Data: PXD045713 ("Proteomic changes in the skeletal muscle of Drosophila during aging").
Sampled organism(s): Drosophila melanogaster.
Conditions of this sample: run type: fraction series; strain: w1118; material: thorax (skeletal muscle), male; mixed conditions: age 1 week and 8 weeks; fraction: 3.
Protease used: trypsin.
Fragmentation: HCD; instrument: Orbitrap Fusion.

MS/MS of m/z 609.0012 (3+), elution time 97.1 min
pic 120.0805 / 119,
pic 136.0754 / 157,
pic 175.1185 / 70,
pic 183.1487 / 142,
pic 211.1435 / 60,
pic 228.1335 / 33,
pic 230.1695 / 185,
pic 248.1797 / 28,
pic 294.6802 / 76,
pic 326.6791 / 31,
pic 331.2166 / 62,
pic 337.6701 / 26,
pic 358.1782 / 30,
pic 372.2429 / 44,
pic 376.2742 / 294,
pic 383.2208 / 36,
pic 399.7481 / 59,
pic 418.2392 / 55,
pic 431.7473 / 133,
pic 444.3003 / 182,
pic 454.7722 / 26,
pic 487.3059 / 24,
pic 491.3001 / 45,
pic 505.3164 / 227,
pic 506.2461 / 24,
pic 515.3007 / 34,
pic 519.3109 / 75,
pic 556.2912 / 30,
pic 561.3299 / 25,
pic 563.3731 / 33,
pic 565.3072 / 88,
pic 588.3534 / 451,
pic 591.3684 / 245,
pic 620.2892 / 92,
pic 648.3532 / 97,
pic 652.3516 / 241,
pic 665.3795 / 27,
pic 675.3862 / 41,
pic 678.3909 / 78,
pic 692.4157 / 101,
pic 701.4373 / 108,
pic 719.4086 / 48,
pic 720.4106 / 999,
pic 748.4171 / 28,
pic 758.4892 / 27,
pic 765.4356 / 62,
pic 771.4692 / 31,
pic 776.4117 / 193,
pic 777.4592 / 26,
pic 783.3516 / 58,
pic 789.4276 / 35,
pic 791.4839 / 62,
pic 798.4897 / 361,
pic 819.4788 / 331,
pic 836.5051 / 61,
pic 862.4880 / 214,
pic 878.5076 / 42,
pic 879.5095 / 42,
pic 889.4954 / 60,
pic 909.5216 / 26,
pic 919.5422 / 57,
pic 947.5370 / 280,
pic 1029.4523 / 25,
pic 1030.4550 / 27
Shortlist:
- [TMT6plex]-AAFEQLFNSPDK[TMT6plex] 99%
Molecular formula: C78[13C]8H131N17[15N]2O24 | Mass error: -0.3 ppm | Intensity explained: 25% | Protein match: folate gamma-glutamyl hydrolase (l(3)72Dr, Q9VV00) | Protein's organism: Drosophila melanogaster | Precursor neutral mass: 1823.982 Da | Residues the ladder does not order: A1-A2
Fragment matches: 376.2742 is y1; 491.3001 is y2; 588.3534 is y3; 294.6802 is y3 2+; 675.3862 is y4; 789.4276 is y5; 372.2429 is b2; 519.3109 is b3; 648.3532 is b4; 776.4117 is b5; 889.4954 is b6; 748.4171 is a5; 120.0805 is immonium F; 230.1695 is cleaved tag